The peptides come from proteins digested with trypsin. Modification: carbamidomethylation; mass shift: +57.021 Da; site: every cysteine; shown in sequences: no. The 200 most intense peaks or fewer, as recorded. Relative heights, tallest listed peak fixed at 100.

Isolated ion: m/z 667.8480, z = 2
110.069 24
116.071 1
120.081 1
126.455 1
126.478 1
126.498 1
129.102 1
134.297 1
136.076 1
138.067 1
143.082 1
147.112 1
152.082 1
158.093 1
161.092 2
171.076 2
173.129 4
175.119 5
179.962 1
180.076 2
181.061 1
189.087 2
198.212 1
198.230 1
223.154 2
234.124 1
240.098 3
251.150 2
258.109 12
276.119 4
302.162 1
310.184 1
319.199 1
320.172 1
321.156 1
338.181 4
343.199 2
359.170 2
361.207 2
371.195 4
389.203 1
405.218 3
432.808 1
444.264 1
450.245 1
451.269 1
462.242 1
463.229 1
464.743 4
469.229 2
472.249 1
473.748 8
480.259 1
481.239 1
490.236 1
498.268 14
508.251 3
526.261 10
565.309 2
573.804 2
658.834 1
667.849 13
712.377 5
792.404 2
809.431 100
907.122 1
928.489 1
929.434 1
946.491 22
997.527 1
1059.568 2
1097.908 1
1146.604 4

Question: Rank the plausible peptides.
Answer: STSLHPFNIYR
Posterior probability: 0.99

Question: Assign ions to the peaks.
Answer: 175.119 -> y1; 338.181 -> y2; 451.269 -> y3; 565.309 -> y4; 712.377 -> y5; 809.431 -> y6; 405.218 -> y6 2+; 946.491 -> y7; 473.748 -> y7 2+; 1059.568 -> y8; 1146.604 -> y9; 573.804 -> y9 2+; 189.087 -> b2; 276.119 -> b3; 389.203 -> b4; 526.261 -> b5; 158.093 -> y1-NH3; 320.172 -> y2-H2O; 321.156 -> y2-NH3; 792.404 -> y6-NH3; 171.076 -> b2-H2O; 258.109 -> b3-H2O; 371.195 -> b4-H2O; 508.251 -> b5-H2O; 161.092 -> a2; 361.207 -> a4; 498.268 -> a5; 658.834 -> p-H2O 2+; 667.849 -> p 2+; 223.154 -> LH-CO internal; 251.150 -> LH internal; 359.170 -> PFN internal; 120.081 -> F immonium; 136.076 -> Y immonium

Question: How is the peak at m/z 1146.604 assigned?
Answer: At m/z 1146.604: y9, corresponding to the last 9 residues (SLHPFNIYR), charge 1+.

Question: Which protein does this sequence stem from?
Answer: Anthranilate synthase (SMACR_08688, A0A8S8ZG58), residues 273 to 283.